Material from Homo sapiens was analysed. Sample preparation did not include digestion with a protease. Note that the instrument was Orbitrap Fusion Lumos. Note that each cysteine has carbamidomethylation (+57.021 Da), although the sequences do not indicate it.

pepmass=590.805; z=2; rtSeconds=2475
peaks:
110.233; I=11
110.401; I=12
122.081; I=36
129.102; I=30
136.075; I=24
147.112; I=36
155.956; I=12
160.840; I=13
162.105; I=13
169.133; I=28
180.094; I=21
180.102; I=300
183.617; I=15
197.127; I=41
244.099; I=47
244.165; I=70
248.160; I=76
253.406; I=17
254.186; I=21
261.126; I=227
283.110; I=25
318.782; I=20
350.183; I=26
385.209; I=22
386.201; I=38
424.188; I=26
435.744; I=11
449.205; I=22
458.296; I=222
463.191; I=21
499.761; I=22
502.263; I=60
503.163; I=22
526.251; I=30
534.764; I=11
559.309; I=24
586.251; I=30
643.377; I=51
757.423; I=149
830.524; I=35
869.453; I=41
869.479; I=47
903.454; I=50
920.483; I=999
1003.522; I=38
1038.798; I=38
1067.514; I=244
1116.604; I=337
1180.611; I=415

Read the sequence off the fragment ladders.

A precursor at m/z 590.805 with charge 2+ means a neutral mass of 1179.595 Da.

Reading the y ions from the C-terminus, with water plus a proton (19.018) as the start:
y1 147.112: +128.094 = K
y2 248.160: +101.048 = T
y4 458.296: +210.136 = perhaps L/I + P (order unknown)
y6 643.377: +185.081 = perhaps A + N, or G + Q (order unknown)
y7 757.423: +114.046 = N
y8 920.483: +163.060 = Y
y9 1067.514: +147.031 = M(+15.99)
Spacing between the final y ion and MH+: 113.09 = L/I

b ladder, starting at 1.007 for a proton, read from the N-terminus:
b2 261.126: +260.119 = perhaps L/I + M(+15.99), or P + Y (order unknown)
b3 424.188: +163.062 = Y

So far the sequence reads LM[Oxidation]YN(185.081 Da)(210.136 Da)TK, with masses in place of the unread parts. Mass does not tell L from I, so L stands for either.

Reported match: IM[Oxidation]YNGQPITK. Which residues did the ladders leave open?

The gap of 185.081 is GQ, calculated 185.080.
The gap of 210.136 is PI, calculated 210.137.
Its calculated mass is 1179.596 Da, and the precursor gives 1179.595.

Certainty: 0.99
Ions assigned:
mz,ion
129.102,y1-18
136.075,Y immonium
147.112,y1
197.127,b2-64
248.160,y2
261.126,b2
424.188,b3
458.296,y4
463.191,internal YNGQ
643.377,y6
757.423,y7
869.453,b8-64
903.454,y8-17
920.483,y8
1003.522,y9-64
1067.514,y9